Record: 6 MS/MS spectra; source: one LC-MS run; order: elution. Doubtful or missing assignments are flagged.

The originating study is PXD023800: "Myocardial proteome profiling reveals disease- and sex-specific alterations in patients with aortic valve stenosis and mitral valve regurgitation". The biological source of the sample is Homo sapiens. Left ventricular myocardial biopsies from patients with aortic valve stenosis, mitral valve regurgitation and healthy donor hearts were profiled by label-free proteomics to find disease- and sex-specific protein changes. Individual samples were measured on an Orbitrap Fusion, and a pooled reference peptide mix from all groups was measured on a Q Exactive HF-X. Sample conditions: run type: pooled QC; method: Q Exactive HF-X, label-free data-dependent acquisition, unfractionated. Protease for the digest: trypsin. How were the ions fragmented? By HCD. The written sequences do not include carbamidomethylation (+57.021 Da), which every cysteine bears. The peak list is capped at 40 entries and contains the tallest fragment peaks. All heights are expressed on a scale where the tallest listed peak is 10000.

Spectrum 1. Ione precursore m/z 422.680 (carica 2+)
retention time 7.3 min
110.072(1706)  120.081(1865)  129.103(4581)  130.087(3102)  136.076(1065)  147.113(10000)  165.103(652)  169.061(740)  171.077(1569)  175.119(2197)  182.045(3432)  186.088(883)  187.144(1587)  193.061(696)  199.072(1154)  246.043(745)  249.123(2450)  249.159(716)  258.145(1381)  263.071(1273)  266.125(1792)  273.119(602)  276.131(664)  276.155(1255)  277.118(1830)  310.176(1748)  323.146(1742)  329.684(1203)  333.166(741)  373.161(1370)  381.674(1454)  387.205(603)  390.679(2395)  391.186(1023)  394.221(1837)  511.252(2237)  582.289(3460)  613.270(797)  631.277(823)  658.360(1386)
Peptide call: DM(+15.99)ASNYK 0.95
Peak assignments: 129.103 is y1-18 | 130.087 is y1-17 | 136.076 is immonium Y | 147.113 is y1 | 199.072 is b2-64 | 263.071 is b2 | 273.119 is int. ASN | 310.176 is y2 | 390.679 is prec-64^2+ | 511.252 is y4 | 582.289 is y5

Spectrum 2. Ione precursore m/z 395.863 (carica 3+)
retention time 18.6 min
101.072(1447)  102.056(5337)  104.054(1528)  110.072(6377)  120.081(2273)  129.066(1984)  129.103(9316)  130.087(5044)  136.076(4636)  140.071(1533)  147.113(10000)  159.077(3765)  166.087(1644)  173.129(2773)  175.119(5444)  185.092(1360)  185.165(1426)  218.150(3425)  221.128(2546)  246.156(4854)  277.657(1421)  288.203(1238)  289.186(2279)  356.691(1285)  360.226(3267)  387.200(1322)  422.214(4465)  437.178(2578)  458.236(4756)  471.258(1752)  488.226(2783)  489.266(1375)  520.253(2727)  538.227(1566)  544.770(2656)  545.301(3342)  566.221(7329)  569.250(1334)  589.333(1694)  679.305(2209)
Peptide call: ETSHELEAAAK 0.99
Peak assignments: 102.056 is a1 | 110.072 is immonium H | 129.103 is y1-18 | 130.087 is y1-17 | 147.113 is y1 | 218.150 is y2 | 289.186 is y3 | 360.226 is y4 | 437.178 is b4-18 | 471.258 is y5-18 | 489.266 is y5 | 520.253 is y10-17^2+ | 566.221 is b5-18 | 679.305 is b6-18

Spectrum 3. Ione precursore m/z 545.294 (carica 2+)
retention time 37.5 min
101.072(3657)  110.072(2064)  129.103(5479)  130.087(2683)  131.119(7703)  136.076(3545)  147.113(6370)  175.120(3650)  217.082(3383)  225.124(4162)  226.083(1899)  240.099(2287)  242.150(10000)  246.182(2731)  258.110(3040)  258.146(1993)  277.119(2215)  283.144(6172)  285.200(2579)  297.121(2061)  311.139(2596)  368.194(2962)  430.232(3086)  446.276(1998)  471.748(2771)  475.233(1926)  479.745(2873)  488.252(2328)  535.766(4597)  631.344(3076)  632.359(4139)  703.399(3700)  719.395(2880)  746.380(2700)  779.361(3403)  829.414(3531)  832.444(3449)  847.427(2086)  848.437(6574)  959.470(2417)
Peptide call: IQESEEKVK 0.99
Peak assignments: 101.072 is immonium Q | 129.103 is y1-18 | 130.087 is y1-17 | 147.113 is y1 | 225.124 is b2-17 | 242.150 is b2 | 246.182 is y2 | 479.745 is y8-18^2+ | 632.359 is y5 | 719.395 is y6 | 848.437 is y7 | 959.470 is y8-17

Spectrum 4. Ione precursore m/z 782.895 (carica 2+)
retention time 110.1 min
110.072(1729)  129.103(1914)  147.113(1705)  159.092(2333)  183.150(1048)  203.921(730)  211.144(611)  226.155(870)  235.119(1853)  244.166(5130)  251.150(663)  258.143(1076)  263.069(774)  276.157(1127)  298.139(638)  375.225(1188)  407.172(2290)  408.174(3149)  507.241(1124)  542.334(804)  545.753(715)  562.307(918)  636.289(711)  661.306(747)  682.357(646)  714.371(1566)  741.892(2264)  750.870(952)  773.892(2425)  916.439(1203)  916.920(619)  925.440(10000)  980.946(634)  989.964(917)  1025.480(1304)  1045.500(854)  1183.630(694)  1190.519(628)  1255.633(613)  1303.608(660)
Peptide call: HPM(+15.99)LYSFQTSLPK 0.90
Peak assignments: 110.072 is immonium H | 129.103 is y1-18 | 147.113 is y1 | 226.155 is y2-18 | 235.119 is b2 | 244.166 is y2 | 661.306 is b11^2+ | 714.371 is y12^2+ | 773.892 is prec-18^2+ | 1183.630 is y10 | 1190.519 is b10-18 | 1303.608 is b11-18

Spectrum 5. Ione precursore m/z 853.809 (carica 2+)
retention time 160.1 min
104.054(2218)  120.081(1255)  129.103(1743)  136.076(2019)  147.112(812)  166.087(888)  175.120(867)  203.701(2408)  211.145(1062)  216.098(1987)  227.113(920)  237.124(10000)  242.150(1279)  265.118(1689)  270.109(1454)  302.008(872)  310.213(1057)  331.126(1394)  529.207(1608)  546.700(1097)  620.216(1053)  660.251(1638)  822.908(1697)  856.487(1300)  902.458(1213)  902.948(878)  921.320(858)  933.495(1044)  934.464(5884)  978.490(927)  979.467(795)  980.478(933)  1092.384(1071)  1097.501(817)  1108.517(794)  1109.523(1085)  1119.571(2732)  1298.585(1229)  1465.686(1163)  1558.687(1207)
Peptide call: DPGMGAMGGM(+15.99)GGGM(+15.99)GGGMF 0.75; or DPGMGAMGGM(+15.99)GGGMGGGM(+15.99)F 0.10
The doubt is over which residue is modified.
Peak assignments, taking the likeliest candidate: 104.054 is immonium M | 120.081 is immonium F | 166.087 is y1 | 270.109 is b3 | 529.207 is b6 | 660.251 is b7 | 921.320 is b10 | 1092.384 is b13

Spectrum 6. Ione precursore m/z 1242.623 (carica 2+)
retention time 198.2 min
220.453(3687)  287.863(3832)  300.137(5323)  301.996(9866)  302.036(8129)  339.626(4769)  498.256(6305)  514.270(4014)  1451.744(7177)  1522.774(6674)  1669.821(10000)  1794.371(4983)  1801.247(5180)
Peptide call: MPATIDSVFAGEVTQLQSEVAYK 0.60
Peak assignments: 300.137 is b3 | 498.256 is int. PATID | 514.270 is b5 | 1451.744 is y13 | 1522.774 is y14 | 1669.821 is y15